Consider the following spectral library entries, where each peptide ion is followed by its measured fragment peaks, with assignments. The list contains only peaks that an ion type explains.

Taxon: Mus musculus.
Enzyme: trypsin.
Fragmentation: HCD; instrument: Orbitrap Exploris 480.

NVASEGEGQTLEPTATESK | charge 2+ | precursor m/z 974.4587
129.102 17 y1-18
147.113 9 y1
186.124 36 a2
214.118 36 b2
234.145 8 y2
268.129 7 b3-17
285.156 23 b3
354.178 10 b4-18
372.187 13 b4
464.233 19 y4
535.274 9 y5
715.360 11 y7-18
733.372 100 y7
862.419 22 y8
1076.548 20 y10
1261.630 20 y12
1447.680 17 y14
1663.750 7 y16
Assignment confidence: 99%

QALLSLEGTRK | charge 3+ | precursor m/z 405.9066
112.087 8 imm. R-17
129.102 100 y1-18
130.086 30 y1-17
147.113 44 y1
182.092 13 b2-18
295.175 14 b3-18
352.204 16 y6(2+)
395.727 17 y7(2+)
408.261 12 b4-18
461.283 51 y4
495.290 12 b5-18
572.312 13 y5-18
590.324 65 y5
703.408 11 y6
790.435 32 y7
Assignment confidence: 99%

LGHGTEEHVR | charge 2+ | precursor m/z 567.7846
110.071 72 imm. H
167.092 7 GH-28 internal
175.118 18 y1
195.087 25 GH internal
252.109 6 GHG internal
290.160 6 b3-18
296.135 4 HGT internal
308.170 15 b3
411.246 8 y3
473.725 10 y8-18(2+)
482.733 57 y8(2+)
502.236 4 y9-18(2+)
511.245 27 y9(2+)
540.293 7 y4
558.781 12 prec-18(2+)
559.275 6 prec-17(2+)
669.329 9 y5
770.374 18 y6
810.374 6 y7-17
827.399 100 y7
Assignment confidence: 99%

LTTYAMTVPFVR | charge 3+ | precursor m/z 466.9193
120.081 22 imm. F
136.076 21 imm. Y
158.093 3 y1-17
173.128 5 TV-28 internal
175.119 20 y1
183.113 2 TV-18 internal
187.143 6 a2
197.128 5 b2-18
201.124 7 TV internal
207.113 3 YA-28 internal
215.139 8 b2
217.133 10 PF-28 internal
235.107 7 YA internal
237.123 7 TY-28 internal
245.128 11 PF internal
257.161 5 y2-17
259.657 25 y4(2+)
265.118 8 TY internal
274.188 7 y2
286.123 4 AMT-18 internal
298.176 7 b3-18
304.132 3 AMT internal
318.145 3 TYA-18 internal
336.156 6 TYA internal
404.231 4 y3-17
421.256 21 y3
437.203 4 TTYA internal
501.280 11 y4-17
518.308 100 y4
532.280 3 b5-18
550.284 3 b5
617.378 6 y5
718.428 6 y6
849.463 2 y7
920.508 3 y8
Assignment confidence: 99%

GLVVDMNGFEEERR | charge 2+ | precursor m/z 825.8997
112.087 7 imm. R-17
120.081 7 imm. F
143.118 19 a2
171.113 24 b2
175.119 32 y1
270.181 39 b3
331.220 16 y2
460.263 9 y3
484.278 5 b5
510.230 4 y8-17(2+)
518.744 6 y8(2+)
572.283 5 y4-17
575.750 6 y9-17(2+)
584.263 100 y9(2+)
589.306 7 y4
641.777 8 y10(2+)
691.312 15 y11(2+)
701.319 6 y5-17
740.843 12 y12(2+)
816.896 11 prec-18(2+)
817.388 22 prec-17(2+)
905.412 12 y7-17
922.436 6 y7
1019.454 14 y8-17
1036.484 5 y8
1150.493 11 y9-17
1167.524 6 y9
1265.522 22 y10-17
1282.549 10 y10
1364.591 14 y11-17
1381.623 6 y11
1476.681 5 b13
Assignment confidence: 99%

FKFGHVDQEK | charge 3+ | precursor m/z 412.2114
110.071 44 imm. H
120.081 96 imm. F
129.102 100 y1-18
130.086 23 y1-17
147.113 33 y1
342.159 7 FGH internal
378.188 9 y6(2+)
386.201 7 y3-18
406.697 7 y7(2+)
470.251 6 KFGH internal
480.231 6 b8(2+)
519.246 8 y4
618.310 11 y5
812.386 6 y7
Assignment confidence: 99%